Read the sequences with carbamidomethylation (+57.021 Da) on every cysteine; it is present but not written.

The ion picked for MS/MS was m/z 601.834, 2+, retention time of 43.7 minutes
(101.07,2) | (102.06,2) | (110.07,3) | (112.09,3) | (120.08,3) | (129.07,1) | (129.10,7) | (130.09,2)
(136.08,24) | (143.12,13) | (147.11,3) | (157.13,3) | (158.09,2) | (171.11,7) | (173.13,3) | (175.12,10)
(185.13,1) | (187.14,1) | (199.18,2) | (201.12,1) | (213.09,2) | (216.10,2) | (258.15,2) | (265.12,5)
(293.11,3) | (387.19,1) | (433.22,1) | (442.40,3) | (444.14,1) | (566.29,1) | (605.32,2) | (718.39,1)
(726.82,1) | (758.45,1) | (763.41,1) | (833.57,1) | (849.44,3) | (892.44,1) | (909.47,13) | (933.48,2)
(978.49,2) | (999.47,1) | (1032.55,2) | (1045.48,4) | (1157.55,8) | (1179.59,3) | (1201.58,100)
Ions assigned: 101.07 = imm(Q), 102.06 = imm(E), 129.10 = y1-H2O, 130.09 = y1-NH3, 143.12 = a2, 147.11 = y1, 171.11 = b2, 258.15 = y2-H2O, 387.19 = y3-H2O, 605.32 = y5, 718.39 = y6, 933.48 = y8, 1032.55 = y9
Top hit: AVVSQLSLEEK
Reliability: strong
PTMs: none
Elemental formula: C52H91N13O19
Monoisotopic mass: 1201.6554 Da
Backbone bonds with an ion: 5 of 10
Precursor neutral mass: 1201.653 Da
Order not fixed by the main ion series: A1-V2, S4-Q5, S7-E10

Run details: The sample: material: cell pellet. The protein sample was treated with trypsin for digestion. Instrument of acquisition: Q Exactive.